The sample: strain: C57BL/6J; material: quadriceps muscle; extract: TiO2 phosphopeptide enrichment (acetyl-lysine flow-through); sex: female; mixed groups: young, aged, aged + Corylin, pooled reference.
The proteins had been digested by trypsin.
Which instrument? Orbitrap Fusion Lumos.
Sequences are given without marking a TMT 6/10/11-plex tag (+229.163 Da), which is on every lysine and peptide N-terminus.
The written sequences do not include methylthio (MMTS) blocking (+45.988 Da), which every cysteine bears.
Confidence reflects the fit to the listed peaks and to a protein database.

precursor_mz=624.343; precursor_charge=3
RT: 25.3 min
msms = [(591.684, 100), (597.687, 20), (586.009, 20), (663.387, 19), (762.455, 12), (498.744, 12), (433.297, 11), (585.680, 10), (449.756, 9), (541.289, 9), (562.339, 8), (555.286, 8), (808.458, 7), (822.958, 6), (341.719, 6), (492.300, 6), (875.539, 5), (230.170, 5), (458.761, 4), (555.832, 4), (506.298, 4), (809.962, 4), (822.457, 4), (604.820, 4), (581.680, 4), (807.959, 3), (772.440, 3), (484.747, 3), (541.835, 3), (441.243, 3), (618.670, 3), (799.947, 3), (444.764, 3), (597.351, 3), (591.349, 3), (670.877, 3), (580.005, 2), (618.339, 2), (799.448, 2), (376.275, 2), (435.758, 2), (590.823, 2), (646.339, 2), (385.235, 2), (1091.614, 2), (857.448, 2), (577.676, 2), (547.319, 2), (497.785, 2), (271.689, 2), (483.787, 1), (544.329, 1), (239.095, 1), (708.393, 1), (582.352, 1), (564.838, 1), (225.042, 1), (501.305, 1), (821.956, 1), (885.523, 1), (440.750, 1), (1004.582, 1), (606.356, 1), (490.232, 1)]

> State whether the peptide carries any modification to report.
Yes, it is modified: phosphorylation on S4.

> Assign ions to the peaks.
whole tag: 230.170
b2^2: 271.689
b4-H3PO4^2: 341.719
y1: 376.275
b5-H3PO4^2: 385.235
y2: 433.297
b6-H3PO4^2: 449.756
b6-NH3^2: 490.232
b6^2: 498.744
b7-H3PO4^2: 506.298
y3-H2O: 544.329
b7^2: 555.286
b8-H3PO4^2: 555.832
y3: 562.339
prec-H3PO4^3: 591.684
b8^2: 604.820
b9-H3PO4^2: 606.356
prec-H2O^3: 618.339
prec-NH3^3: 618.670
b9-H2O^2: 646.339
y4: 663.387
b10-H3PO4^2: 670.877
y5: 762.455
y6: 875.539
y7: 1004.582
y8: 1091.614

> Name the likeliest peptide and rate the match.
RRAS(ph)SEIVTEGK, probability 0.98

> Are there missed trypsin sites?
2 skipped, after R1 and R2.

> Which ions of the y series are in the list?
y1, y2, y3, y4, y5, y6, y7 and y8.